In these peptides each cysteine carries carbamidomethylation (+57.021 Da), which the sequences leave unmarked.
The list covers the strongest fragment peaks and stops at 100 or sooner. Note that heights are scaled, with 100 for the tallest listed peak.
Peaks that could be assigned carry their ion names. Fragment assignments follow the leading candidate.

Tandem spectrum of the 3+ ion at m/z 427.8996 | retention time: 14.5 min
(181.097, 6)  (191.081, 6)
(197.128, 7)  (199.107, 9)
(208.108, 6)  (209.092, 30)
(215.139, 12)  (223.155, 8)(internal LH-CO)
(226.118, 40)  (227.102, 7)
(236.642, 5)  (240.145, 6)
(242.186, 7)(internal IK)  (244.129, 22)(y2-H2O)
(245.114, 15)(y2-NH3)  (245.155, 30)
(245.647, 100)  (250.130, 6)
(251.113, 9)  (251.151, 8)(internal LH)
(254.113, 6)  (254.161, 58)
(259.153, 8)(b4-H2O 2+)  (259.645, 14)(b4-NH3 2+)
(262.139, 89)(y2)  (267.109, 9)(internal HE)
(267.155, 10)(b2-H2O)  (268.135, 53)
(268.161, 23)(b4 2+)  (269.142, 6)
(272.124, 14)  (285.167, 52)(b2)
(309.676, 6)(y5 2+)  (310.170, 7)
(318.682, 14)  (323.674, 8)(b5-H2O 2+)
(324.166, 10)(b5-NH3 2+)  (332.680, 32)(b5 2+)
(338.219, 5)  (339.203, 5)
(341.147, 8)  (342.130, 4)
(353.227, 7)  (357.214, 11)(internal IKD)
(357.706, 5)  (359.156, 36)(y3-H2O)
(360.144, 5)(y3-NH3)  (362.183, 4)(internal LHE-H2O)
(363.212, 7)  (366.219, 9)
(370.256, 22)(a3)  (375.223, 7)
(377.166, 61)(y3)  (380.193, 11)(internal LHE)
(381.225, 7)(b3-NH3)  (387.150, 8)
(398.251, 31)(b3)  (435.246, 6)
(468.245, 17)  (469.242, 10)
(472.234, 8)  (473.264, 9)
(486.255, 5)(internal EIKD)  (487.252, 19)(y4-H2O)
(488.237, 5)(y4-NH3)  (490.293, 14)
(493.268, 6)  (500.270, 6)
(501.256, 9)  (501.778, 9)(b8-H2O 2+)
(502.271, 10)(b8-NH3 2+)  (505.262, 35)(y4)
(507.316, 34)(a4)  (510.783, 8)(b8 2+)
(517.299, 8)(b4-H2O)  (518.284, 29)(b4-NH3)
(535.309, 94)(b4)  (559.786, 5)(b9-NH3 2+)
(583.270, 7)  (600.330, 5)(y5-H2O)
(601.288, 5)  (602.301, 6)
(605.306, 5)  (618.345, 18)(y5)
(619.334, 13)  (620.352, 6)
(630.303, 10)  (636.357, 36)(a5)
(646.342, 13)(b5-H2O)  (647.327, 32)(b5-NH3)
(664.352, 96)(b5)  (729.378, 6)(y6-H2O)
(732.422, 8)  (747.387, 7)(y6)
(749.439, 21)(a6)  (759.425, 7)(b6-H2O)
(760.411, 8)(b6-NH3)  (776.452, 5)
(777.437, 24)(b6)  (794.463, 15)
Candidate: QRLHEIKDDK (fairly high)
PTMs: none | Formula: C54H92N18O18 | Error: -5.2 ppm | Explained intensity: 61% | Bond coverage: 7 of 9 | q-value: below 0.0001 | Neutral mass: 1280.677 Da

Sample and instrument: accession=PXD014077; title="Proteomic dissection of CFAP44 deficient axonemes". Organism(s): Leishmania mexicana MHOM/GT/2001/U1103. Sample conditions: strain: MHOM/GT/2001/U1103 Cas9 T7; material: flagellar skeletons (axonemes) of promastigotes; genotype: parental (Cas9 T7); extract: detergent- and salt-insoluble flagellar skeleton fraction. Protease used: trypsin. Instrument = Q Exactive; fragmentation = HCD.